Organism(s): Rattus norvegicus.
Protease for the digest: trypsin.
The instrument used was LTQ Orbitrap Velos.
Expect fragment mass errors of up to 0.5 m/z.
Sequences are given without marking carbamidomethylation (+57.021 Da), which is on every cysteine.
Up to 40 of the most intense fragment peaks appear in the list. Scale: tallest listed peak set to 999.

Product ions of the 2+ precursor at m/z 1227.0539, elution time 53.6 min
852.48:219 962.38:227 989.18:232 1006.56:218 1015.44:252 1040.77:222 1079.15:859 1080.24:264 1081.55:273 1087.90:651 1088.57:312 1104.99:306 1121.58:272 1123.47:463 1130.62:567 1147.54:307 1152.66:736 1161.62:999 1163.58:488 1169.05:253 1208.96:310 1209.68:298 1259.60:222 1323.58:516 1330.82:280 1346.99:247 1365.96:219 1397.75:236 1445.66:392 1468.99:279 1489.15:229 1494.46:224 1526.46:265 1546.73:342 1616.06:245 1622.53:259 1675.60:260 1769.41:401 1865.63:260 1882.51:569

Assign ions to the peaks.
1161.62 (b19^2); 1087.90 (b18^2); 1130.62 (y9); 1323.58 (b11); 1123.47 (b9); 1445.66 (y12); 1546.73 (y13); 1330.82 (y11); 1675.60 (y14); 1622.53 (b14); 1015.44 (y17-18^2); 1494.46 (b13); 1259.60 (y10); 1006.56 (b17^2)

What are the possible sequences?
* YELENEETDAEGNKFLEYFI, very strong, 99%

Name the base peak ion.
m/z 1161.62: b19^2, the first 19 residues (YELENEETDAEGNKFLEYF), charge 2+.